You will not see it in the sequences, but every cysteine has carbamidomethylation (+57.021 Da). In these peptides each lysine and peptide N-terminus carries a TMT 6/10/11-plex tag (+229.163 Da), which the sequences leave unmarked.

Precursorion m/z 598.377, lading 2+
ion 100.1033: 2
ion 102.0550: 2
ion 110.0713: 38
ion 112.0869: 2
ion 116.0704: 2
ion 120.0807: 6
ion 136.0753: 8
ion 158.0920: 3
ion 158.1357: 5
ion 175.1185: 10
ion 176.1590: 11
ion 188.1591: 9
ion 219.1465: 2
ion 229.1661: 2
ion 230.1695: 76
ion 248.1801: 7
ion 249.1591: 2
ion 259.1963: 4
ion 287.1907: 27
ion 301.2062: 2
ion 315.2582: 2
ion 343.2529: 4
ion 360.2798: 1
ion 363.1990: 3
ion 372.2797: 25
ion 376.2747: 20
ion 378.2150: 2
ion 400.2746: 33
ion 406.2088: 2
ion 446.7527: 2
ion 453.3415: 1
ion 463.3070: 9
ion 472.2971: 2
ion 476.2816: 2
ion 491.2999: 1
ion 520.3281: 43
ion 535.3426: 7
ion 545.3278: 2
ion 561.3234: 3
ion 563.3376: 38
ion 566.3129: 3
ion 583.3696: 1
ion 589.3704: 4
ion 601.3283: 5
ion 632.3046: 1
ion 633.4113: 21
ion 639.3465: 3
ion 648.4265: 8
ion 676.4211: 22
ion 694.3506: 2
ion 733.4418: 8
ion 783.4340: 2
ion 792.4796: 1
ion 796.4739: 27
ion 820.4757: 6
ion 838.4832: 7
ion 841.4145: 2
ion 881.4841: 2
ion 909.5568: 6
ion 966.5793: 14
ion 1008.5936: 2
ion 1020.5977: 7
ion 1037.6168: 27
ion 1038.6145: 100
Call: GIYIGSK
Conf.: almost certain, 99%
Elemental formula: C50[13C]8H96N10[15N]2O14; Monoisotopic mass: 1194.7378 Da; Backbone bonds with an ion: 6 of 6; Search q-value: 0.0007; Source protein: Src kinase-associated phosphoprotein 2 (NEMVEDRAFT_v1g238787, A7RJQ6); Protein positions: 247-253; Residues the ladder does not order: none
Matched peaks: imm Y at 136.0753, cleaved tag at 230.1695, a(1) at 259.1963, b(1) at 287.1907, a(2) at 372.2797, y(1) at 376.2747, b(2) at 400.2746, y(2) at 463.3070, y(3) at 520.3281, a(3) at 535.3426, b(3)-H2O at 545.3278, b(3) at 563.3376, prec-H2O++ at 589.3704, y(4) at 633.4113, a(4) at 648.4265, b(4) at 676.4211, b(5) at 733.4418, a(6) at 792.4796, y(5) at 796.4739, b(6) at 820.4757, y(6) at 909.5568

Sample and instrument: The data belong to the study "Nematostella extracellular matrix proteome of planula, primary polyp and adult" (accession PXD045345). Sample origin: Nematostella vectensis. The sample: material: decellularized mesoglea (extracellular matrix). Protein cleavage by trypsin. The data come from Q Exactive.